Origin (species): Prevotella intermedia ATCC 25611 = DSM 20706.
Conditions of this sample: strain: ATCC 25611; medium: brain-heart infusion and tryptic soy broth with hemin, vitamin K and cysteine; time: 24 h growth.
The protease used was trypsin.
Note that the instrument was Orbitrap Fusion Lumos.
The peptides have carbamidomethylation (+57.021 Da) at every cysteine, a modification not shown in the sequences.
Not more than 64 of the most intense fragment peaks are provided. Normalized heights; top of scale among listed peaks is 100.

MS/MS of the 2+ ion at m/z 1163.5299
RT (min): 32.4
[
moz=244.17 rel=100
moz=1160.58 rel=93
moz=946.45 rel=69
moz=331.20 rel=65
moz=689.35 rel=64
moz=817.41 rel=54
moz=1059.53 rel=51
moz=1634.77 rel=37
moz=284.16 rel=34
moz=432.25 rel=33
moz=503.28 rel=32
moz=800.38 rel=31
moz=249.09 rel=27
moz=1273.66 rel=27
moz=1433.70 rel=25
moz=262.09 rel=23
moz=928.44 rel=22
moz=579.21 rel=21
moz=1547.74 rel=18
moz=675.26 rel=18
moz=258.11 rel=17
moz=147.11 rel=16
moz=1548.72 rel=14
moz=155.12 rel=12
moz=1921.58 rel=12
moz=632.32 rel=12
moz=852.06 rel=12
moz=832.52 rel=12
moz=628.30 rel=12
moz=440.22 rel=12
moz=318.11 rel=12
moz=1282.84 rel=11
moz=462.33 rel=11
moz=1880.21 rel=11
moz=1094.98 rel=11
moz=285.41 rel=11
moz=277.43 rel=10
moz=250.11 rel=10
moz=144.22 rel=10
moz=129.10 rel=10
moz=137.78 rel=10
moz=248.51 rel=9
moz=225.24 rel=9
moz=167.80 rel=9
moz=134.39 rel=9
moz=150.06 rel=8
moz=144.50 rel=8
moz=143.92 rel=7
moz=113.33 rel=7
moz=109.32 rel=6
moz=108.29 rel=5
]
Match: LSTM(ox)NESNCITLEQGEATSPK
Match confidence: confident, 99%
Mods: oxidation on M4
Molecular formula: C93H156N26O39S2
Calculated mass: 2325.0464 Da
Matched intensity: 76%
Cleavages seen: 15 of 20
Observed mass: 2325.045 Da
Residues whose order the peaks leave open: L1-E6
Assignments:
* 129.10 = y1-H2O
* 147.11 = y1
* 244.17 = y2
* 249.09 = internal TM(ox)
* 258.11 = internal EQ
* 262.09 = internal M(ox)N
* 284.16 = b3-H2O
* 331.20 = y3
* 432.25 = y4
* 503.28 = y5
* 628.30 = b6-CH4SO
* 632.32 = y6
* 675.26 = b6-NH3
* 689.35 = y7
* 800.38 = y8-NH3
* 817.41 = y8
* 928.44 = y9-H2O
* 946.45 = y9
* 1059.53 = y10
* 1160.58 = y11
* 1273.66 = y12
* 1433.70 = y13
* 1547.74 = y14
* 1634.77 = y15